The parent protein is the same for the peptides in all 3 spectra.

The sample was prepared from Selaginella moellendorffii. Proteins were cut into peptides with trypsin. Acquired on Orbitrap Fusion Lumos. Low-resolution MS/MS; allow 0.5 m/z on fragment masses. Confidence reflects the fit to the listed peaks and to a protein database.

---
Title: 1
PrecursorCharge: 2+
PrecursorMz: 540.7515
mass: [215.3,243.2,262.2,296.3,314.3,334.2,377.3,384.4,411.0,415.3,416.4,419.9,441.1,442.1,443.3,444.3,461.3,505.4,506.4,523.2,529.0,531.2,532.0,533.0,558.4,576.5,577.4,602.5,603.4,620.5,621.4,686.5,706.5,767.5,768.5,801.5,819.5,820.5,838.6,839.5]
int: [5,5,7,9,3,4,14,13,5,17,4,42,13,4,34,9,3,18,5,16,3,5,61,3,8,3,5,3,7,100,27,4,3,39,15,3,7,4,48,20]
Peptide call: EIAFDQDSR - very strong
Annotation: y5 (620.5), p-H2O 2+ (532.0), y7 (838.6), y7 2+ (419.9), y6 (767.5), b4-H2O (443.3), y5 iso1 (621.4), y7 iso1 (839.5), y4 (505.4), y6 iso1 (768.5), y3 (377.3), y6 2+ (384.4), b3-H2O (296.3), b4-H2O iso1 (444.3), b5-H2O (558.4), y2 (262.2), b7 (819.5), y5-NH3 (603.4), a2 (215.3), y4 iso1 (506.4), b2 (243.2), b6-H2O (686.5), y5-H2O (602.5), b7-H2O (801.5), b5 (576.5), b4 (461.3), b3 (314.3)

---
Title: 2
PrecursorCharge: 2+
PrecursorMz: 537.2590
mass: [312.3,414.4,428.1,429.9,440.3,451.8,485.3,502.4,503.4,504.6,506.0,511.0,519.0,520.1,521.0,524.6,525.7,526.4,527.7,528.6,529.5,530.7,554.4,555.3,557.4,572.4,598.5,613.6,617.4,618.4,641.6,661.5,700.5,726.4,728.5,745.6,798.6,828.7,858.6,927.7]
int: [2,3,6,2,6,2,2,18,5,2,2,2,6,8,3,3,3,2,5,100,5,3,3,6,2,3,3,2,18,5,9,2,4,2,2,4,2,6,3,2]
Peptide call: QSLQDPEEK - very strong
Annotation: p-H2O 2+ (528.6), y5 (617.4), y4 (502.4), a6 (641.6), b5-NH3 (555.3), b4-NH3 (440.3), y5 iso1 (618.4), y4 iso1 (503.4), y6 (745.6), b5 (572.4), b5-H2O (554.4), y7 (858.6), y6-NH3 (728.5), y7 2+ (429.9), b7 (798.6), y4-NH3 (485.3), b3-NH3 (312.3)

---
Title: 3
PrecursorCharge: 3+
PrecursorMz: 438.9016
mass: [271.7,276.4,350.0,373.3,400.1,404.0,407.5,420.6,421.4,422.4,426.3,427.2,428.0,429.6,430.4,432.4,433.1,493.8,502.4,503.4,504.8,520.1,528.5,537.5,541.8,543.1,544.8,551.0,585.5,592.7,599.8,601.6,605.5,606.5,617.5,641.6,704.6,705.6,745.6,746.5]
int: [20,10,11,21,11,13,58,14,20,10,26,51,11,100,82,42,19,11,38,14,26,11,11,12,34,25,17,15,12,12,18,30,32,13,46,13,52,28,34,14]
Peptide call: IKQSLQDPEEK - very strong
Annotation: b7 2+ (407.5), y5 (617.5), y4 (502.4), y6 (745.6), y10 2+ (601.6), y6 2+ (373.3), p-H2O 3+ (433.1), y6 iso1 (746.5), y4 iso1 (503.4), y9 2+ (537.5), b6 2+ (350.0), y2 (276.4)

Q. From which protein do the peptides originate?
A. RuBisCO large subunit-binding protein subunit alpha, chloroplastic (SELMODRAFT_104038, D8RRA0).

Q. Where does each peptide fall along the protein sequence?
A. EIAFDQDSR (10-18), IKQSLQDPEEK (433-443), QSLQDPEEK (435-443).

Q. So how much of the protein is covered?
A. They cover 20 of 546 residues (4%).